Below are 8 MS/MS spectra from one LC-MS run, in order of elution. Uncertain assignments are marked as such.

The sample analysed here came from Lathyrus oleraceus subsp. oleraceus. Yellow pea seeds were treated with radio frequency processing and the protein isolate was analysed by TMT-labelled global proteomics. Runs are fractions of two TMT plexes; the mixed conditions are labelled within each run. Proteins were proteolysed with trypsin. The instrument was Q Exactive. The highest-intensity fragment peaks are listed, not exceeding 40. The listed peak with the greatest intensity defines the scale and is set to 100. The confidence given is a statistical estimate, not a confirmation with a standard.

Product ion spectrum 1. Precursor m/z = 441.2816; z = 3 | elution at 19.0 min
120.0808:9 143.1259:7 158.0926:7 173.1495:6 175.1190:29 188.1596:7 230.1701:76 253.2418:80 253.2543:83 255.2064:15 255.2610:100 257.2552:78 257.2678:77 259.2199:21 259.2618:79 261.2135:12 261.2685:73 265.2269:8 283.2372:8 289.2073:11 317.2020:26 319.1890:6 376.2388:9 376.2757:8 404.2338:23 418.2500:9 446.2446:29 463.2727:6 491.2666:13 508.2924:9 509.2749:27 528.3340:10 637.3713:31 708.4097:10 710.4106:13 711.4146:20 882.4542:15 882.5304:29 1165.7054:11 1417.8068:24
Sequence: none found

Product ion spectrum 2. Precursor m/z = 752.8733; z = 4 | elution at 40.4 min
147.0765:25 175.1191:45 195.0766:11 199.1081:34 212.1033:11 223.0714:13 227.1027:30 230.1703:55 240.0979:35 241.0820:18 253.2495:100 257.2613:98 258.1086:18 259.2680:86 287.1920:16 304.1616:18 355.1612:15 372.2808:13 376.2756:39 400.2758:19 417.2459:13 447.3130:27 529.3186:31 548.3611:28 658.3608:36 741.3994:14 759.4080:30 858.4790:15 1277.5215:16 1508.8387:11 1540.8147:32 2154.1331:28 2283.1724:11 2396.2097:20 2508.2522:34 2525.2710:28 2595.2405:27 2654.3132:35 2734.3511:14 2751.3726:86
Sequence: none found

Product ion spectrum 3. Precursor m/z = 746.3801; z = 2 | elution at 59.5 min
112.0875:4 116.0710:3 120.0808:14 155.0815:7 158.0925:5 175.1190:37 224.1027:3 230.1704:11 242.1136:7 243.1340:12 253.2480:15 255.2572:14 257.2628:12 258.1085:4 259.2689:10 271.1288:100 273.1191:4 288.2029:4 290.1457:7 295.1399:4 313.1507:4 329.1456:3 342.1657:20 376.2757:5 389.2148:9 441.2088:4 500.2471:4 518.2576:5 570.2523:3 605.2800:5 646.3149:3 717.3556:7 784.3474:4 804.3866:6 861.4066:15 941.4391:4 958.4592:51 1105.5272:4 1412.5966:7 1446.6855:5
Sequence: [TMT6plex]-MEDVLEEEIR
Reliability: 40%
Ion assignments:
175.12 y1 +R
288.20 y2 +I
605.28 b3 +[TMT6plex]-MED
158.09 y1-NH3
112.09 imm. R-NH3
230.17 tag ion

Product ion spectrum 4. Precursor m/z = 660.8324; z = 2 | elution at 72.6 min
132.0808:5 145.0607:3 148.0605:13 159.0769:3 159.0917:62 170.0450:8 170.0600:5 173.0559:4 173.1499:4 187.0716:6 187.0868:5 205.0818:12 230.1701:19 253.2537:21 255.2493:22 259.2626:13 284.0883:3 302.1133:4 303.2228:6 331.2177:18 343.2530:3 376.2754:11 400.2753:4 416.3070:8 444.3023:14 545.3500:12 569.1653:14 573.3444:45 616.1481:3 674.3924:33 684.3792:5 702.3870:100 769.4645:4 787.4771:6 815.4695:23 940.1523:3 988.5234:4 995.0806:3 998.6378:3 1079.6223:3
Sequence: [TMT6plex]-TIEELWDGE
Reliability: 95%
Formula: C56[13C]4H90N11[15N]O21
Bond coverage: 7 of 8
Order not shown by the fragments: W6-D7
Ion assignments:
148.06 y1 +E
205.08 y2 +G
331.22 b1 +[TMT6plex]-T
444.30 b2 +I
573.34 b3 +E
702.39 b4 +E
815.47 b5 +L
187.07 y2-H2O
684.38 b4-H2O
303.22 a1
416.31 a2
545.35 a3
674.39 a4
787.48 a5
145.06 int. DG-CO
173.06 int. DG
302.11 int. WD
159.09 imm. W
230.17 tag ion

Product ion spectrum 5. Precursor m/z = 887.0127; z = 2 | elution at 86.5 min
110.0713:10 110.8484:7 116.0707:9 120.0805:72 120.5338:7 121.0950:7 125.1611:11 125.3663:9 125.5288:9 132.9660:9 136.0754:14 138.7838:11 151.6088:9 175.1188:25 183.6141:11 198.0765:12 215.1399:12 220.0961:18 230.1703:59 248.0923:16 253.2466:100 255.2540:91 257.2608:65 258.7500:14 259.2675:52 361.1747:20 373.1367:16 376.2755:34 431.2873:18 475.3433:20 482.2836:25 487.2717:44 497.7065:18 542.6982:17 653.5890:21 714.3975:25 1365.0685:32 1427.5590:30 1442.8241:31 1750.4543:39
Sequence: none found

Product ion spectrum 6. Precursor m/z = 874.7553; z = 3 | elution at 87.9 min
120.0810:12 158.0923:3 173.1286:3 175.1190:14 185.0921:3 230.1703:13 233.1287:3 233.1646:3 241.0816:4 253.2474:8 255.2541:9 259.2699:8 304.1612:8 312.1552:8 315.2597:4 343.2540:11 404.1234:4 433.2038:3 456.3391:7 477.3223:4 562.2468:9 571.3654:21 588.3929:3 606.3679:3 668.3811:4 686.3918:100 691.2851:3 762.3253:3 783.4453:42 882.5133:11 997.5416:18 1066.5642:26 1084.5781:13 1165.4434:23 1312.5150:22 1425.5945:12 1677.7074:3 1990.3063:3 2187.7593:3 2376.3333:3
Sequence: unassigned

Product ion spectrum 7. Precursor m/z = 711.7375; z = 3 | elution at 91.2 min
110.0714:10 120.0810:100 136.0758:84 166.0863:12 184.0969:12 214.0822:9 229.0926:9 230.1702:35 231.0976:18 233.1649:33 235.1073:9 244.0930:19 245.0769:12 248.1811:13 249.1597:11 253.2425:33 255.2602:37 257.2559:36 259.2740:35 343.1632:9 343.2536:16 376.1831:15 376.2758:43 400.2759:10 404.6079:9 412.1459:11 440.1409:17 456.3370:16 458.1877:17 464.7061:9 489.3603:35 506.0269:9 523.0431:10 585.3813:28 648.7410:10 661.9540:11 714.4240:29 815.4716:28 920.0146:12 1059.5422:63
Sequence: [TMT6plex]-LLEETEDELTELIK[TMT6plex]
Reliability: 98%
Formula: C89[13C]8H163N17[15N]2O33
Bond coverage: 8 of 13
From protein: DUF3456 domain-containing protein (KIW84_050290, A0A9D4WJ88)
Location: 138-151
Order not shown by the fragments: E6-D7, E8-L12
Ion assignments:
376.28 y1 +K[TMT6plex]
489.36 y2 +I
343.25 b1 +[TMT6plex]-L
456.34 b2 +L
585.38 b3 +E
714.42 b4 +E
815.47 b5 +T
1059.54 b7 +ED
230.17 tag ion

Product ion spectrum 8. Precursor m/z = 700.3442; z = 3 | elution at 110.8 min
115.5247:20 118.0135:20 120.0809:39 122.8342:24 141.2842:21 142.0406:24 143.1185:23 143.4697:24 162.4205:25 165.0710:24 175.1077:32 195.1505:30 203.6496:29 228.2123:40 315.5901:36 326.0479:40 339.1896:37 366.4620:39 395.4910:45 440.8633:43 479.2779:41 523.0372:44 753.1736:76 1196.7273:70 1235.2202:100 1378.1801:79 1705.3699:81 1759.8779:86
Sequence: not identified